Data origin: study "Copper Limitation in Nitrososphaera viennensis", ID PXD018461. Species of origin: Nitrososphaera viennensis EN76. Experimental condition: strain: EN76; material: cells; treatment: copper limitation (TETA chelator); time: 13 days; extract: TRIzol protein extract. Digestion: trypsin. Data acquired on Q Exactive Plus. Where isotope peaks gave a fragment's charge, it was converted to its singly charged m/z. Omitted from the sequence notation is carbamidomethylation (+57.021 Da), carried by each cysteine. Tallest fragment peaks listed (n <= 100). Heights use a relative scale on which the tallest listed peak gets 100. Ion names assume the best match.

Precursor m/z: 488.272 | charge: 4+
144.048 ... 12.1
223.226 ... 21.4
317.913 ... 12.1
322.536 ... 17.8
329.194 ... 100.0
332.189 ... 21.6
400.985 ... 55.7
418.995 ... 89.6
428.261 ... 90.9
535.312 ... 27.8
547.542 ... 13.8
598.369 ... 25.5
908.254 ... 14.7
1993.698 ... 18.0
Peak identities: 329.194 (y3); 332.189 (b5(2+)); 428.261 (y4); 535.312 (b4); 598.369 (y6)
Best match: RLQHQFGLKEDGIVGPR (confidence 0.90)
PTMs: none | Molecular formula: C86H140N28O24 | Intensity explained: 51% | Bond coverage: 5 of 16 | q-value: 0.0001 | Protein match: Peptidoglycan binding-like domain-containing protein (NVIE_023750, A0A060HT28)